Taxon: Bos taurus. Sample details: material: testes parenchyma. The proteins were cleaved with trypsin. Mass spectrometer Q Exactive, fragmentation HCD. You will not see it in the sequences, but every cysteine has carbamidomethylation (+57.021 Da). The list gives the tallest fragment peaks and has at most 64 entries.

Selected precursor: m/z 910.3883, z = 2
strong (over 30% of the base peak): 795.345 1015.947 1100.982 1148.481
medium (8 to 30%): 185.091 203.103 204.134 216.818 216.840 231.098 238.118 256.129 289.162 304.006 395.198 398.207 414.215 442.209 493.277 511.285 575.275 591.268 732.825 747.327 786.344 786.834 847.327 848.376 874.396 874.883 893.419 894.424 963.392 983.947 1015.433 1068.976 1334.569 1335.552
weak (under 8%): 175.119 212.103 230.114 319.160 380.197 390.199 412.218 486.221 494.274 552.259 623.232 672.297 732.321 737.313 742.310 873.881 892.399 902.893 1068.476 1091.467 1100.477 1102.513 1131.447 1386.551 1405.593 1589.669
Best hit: TEPSAWGQDTGDANAN(deam)GK
Certainty: 0.98
Calculated monoisotopic mass: 1818.7656 Da; Mass error: -2.0 ppm; Share of listed intensity explained: 48%; Cleavages seen: 12 of 17; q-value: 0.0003; Species: Bos taurus
Annotation: 185.091 int(PS) | 203.103 a2 | 204.134 y2 | 231.098 b2 | 238.118 int(PSA-18) | 256.129 int(PSA) | 319.160 y3 | 390.199 y4 | 442.209 int(PSAW) | 486.221 b5 | 575.275 y6 | 672.297 b6 | 747.327 y8 | 786.344 y16-18^2 | 786.834 y16-17^2 | 795.345 y16^2 | 848.376 y9 | 963.392 y10 | 1091.467 y11 | 1131.447 y12-17 | 1148.481 y12 | 1334.569 y13 | 1405.593 y14 | 1589.669 y16